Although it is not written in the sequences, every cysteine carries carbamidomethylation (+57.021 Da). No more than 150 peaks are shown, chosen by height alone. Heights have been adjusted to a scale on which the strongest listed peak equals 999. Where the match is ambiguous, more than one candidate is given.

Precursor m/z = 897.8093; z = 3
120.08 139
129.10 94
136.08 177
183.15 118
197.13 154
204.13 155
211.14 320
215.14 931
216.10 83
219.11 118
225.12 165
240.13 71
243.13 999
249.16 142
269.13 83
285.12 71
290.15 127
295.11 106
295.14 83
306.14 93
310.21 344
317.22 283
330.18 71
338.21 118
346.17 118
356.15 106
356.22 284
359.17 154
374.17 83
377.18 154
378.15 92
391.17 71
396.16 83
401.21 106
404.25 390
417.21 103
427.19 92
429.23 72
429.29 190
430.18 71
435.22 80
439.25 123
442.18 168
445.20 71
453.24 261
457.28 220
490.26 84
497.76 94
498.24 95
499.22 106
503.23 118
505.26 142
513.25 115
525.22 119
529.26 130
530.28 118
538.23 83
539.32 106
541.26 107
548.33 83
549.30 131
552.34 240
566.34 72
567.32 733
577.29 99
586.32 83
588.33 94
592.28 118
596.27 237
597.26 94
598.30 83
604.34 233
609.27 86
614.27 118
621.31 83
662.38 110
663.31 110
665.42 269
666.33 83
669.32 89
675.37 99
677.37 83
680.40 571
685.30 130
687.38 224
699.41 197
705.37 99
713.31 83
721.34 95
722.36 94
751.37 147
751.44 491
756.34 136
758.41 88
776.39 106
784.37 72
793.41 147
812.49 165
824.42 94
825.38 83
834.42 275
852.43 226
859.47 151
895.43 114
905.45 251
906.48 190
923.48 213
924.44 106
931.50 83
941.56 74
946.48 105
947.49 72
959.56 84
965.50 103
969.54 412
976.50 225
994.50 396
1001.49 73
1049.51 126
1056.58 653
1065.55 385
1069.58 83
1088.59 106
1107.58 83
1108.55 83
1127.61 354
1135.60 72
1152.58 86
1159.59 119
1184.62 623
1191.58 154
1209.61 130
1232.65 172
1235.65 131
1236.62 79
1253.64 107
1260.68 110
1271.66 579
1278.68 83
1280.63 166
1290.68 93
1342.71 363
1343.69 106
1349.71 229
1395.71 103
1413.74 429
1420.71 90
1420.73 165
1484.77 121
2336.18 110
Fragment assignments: y2 +GK = 204.13; y3 +L = 317.22; y4 +S = 404.25; y5 +Y = 567.32; y6 +I = 680.40; y7 +A = 751.44; y9 +AF = 969.54; y10 +S = 1056.58; y11 +A = 1127.61; y12 +G = 1184.62; y13 +S = 1271.66; y14 +A = 1342.71; y15 +A = 1413.74; y16 +A = 1484.77; y17^2+ +T = 793.41; y23 = 2336.18; b2 +EL = 243.13; b3 +I = 356.22; b5 +PL = 566.34; b6 +V = 665.42; b7 +F = 812.49; b8 +F = 959.56; b11 +M[+15.9949]TA = 1278.68; b12 +A = 1349.71; b13 +A = 1420.73; y1-H2O = 129.10; y5-H2O = 549.30; y6-H2O = 662.38; y13-H2O = 1253.64; y15-H2O = 1395.71; y23-H2O^2+ = 1159.59; b2-H2O = 225.12; b3-H2O = 338.21; b8-H2O = 941.56; b9-H2O = 1088.59; b11-H2O = 1260.68; a2 = 215.14; internal IP-CO = 183.15; internal IP = 211.14; internal AF = 219.11; internal AFA = 290.15; internal FM[+15.9949] = 295.11; internal FF = 295.14; internal SAF = 306.14; internal PLV = 310.21; internal ASAF = 377.18; internal FM[+15.9949]T-H2O = 378.15; internal FM[+15.9949]T = 396.16; internal AIYS = 435.22; internal FFM[+15.9949] = 442.18; internal PLVF = 457.28; imm(F) = 120.08; imm(Y) = 136.08
Possible identities:
1. ELIPLVFFM[+15.9949]TAAASGASAFAIYSLGK - 99%
PTMs: oxidation on M9
Formula: C127H195N27O35S
Monoisotopic mass: 2690.4030 Da
Error: +1.2 ppm
Explained intensity: 52%
Backbone bonds with an ion: 21 of 25
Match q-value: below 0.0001
Observed mass: 2690.406 Da

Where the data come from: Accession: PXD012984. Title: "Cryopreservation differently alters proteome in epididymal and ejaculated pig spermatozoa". The sample comes from Sus scrofa domesticus. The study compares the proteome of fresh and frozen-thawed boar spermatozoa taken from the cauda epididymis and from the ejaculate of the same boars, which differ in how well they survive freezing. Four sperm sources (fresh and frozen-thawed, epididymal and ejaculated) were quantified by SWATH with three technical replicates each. Digestion: trypsin. Mass spectrometer: TripleTOF 5600.